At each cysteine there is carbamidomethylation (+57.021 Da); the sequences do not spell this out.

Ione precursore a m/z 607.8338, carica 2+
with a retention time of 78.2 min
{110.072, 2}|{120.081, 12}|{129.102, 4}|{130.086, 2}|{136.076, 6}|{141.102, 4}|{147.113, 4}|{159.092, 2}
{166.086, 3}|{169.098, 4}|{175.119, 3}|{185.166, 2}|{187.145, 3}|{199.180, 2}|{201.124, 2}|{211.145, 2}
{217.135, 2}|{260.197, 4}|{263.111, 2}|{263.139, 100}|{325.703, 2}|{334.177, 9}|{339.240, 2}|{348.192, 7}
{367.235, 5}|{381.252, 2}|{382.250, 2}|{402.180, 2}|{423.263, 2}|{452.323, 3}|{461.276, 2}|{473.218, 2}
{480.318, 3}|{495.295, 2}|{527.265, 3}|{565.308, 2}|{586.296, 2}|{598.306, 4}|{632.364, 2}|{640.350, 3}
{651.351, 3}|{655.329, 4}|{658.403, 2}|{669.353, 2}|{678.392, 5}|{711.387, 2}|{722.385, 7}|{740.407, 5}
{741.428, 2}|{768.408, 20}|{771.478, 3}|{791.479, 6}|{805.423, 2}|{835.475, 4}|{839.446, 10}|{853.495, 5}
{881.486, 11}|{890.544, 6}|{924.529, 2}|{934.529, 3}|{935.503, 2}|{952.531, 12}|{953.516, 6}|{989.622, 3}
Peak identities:
120.081: immonium F
141.102: int. AP-CO
166.086: y1+
169.098: int. AP
211.145: b2+
263.139: y2+
334.177: y3+
367.235: int. PLGV
381.252: b4+
402.180: int. CAGI
452.323: a5+
480.318: b5+
527.265: int. PLGVC
598.306: int. PLGVCA
640.350: b6+
711.387: b7+
768.408: b8+
853.495: a9+
881.486: b9+
924.529: a10+
934.529: b10-H2O+
952.531: b10+
Peptide: LPLGVCAGIAPF
Estimated probability: 50%
Lower-ranked matches: LPIGVCAGIAPF (50%)
Observed mass: 1213.653 Da

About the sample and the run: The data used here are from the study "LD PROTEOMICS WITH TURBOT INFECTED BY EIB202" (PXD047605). The sample analysed here came from Scophthalmus maximus. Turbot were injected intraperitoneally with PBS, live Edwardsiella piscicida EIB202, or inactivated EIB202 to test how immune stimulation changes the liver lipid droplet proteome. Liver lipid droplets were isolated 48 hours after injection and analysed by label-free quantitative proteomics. Sample conditions: material: liver lipid droplets; time: 48 hours post-injection; treatment: PBS injection (control). The proteins underwent trypsin digestion. Acquisition: HCD on Q Exactive HF.